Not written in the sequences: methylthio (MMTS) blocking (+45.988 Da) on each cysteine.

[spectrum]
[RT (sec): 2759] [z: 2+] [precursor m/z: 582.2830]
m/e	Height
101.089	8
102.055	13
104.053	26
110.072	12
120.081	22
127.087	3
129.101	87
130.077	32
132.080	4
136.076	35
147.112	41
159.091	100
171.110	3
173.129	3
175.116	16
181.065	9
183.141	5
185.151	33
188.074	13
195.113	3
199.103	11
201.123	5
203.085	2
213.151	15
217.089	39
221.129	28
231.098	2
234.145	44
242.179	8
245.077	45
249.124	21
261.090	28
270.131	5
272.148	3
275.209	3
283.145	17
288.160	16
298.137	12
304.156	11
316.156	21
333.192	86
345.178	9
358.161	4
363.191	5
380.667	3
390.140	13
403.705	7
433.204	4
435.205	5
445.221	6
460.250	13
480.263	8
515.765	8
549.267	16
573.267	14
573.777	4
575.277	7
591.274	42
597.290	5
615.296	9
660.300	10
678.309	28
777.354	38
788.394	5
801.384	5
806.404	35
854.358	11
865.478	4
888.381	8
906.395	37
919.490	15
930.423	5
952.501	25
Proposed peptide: DEIKEWESK
ID confidence: 0.99
Error: +0.7 ppm
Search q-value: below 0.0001
Precursor neutral mass: 1162.551 Da
Fragment assignments:
* 102.055 = imm(E)
* 129.101 = y1-H2O
* 147.112 = y1
* 159.091 = imm(W)
* 234.145 = y2
* 245.077 = b2
* 345.178 = y3-H2O
* 358.161 = b3
* 363.191 = y3
* 403.705 = y6^2
* 460.250 = y7^2
* 515.765 = y8-H2O^2
* 549.267 = y4
* 573.267 = int. KEWE
* 597.290 = b5-H2O
* 615.296 = b5
* 660.300 = y5-H2O
* 678.309 = y5
* 788.394 = y6-H2O
* 801.384 = b6
* 806.404 = y6
* 919.490 = y7
* 930.423 = b7

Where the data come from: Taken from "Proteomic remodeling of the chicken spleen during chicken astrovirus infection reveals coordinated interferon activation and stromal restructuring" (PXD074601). Species of origin: Gallus gallus. Sample conditions: strain: specific-pathogen-free White Leghorn; material: spleen; time: 4 days post-infection. Peptides were produced with trypsin as the protease. These spectra were measured on Q Exactive.